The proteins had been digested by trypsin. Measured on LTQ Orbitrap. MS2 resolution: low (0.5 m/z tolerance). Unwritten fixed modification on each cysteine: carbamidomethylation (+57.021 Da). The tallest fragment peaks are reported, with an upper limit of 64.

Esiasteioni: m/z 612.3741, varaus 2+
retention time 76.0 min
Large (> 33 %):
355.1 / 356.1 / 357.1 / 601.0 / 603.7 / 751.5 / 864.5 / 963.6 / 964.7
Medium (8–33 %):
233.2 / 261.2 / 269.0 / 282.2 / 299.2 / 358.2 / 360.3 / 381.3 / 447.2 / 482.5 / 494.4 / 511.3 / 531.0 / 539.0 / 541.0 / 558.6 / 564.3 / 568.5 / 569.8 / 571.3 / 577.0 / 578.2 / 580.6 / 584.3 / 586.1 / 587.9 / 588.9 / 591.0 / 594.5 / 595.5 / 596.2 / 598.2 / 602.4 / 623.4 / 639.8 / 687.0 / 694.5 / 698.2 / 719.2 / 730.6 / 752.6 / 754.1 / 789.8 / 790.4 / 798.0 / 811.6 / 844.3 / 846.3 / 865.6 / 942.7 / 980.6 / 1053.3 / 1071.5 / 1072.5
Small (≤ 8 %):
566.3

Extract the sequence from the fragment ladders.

The precursor at m/z 612.3741, charge 2+, has a neutral mass of 1222.734 Da.

For the y series, read from the C-terminus and start from water plus a proton (19.018):
y 282.2: +263.2 = unidentified residues
y 381.3: +99.1 = V
y 494.4: +113.1 = L/I
y 623.4: +129.0 = E
y 751.5: +128.1 = K/Q
y 864.5: +113.0 = L/I
y 963.6: +99.1 = V
Whole peptide (MH+) minus the last y ion: 260.1 = a gap, perhaps E + M, or F + L/I, or L/I + M(+15.99), or P + Y

Take a proton (1.007) as the start and read the b series from the N-terminus:
b2 261.2: +260.2 = a gap, perhaps E + M, or F + L/I, or L/I + M(+15.99), or P + Y
b3 360.3: +99.1 = V
b 942.7: +582.4 = unidentified residues
MH+ minus water minus the last b ion: 263.0 = unidentified residues

That gives [260.2 Da]VL(K/Q)ELV[263.2 Da]; these steps do not settle the rest. Mass does not tell L from I, so L stands for either.

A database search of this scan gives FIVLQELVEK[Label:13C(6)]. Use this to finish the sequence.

260.2 = FI (calculated 260.152)
263.2 = EK[Label:13C(6)] (calculated 263.158)
Total: 1222.727 Da calculated, 1222.734 Da from the precursor.

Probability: 0.99
Labelled peaks:
963.6 y8
964.7 y8 isotope
864.5 y7
751.5 y6
603.7 p-18^2+
865.6 y7 isotope
752.6 y6 isotope
623.4 y5
282.2 y2
381.3 y3
494.4 y4
233.2 a2
261.2 b2
539.0 y9^2+
942.7 b8
360.3 b3
482.5 y8^2+